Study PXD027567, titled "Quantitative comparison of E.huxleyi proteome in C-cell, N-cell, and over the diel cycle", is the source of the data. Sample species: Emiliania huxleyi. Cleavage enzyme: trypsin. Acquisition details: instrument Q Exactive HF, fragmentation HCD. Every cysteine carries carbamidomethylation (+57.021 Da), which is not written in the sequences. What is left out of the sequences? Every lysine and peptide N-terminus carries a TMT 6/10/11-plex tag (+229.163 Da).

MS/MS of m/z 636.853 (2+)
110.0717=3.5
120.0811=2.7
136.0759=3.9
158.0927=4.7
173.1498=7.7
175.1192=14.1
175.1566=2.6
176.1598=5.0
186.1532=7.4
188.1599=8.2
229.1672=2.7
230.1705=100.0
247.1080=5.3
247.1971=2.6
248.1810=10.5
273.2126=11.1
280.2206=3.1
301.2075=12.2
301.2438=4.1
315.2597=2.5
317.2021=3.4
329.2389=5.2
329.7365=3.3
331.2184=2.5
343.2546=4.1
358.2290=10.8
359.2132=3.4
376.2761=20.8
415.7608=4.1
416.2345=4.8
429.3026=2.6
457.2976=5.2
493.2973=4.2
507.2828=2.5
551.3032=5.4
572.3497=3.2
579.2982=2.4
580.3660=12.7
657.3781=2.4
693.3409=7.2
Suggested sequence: AGYGDGFK
Confidence: secure
Modified residues: only the fixed ones | Formula: C53[13C]8H91N11[15N]2O16 | Source protein: Sar1 GTPase (Sar1a-2, R1F2D0) | Residues the ladder does not order: Y3-D5, G6-F7
Peak labels: 230.1705 intact tag, 376.2761 y1, 580.3660 y3, 301.2075 b1, 273.2126 a1, 358.2290 b2, 693.3409 b5, 493.2973 a3, 136.0759 imm Y, 120.0811 imm F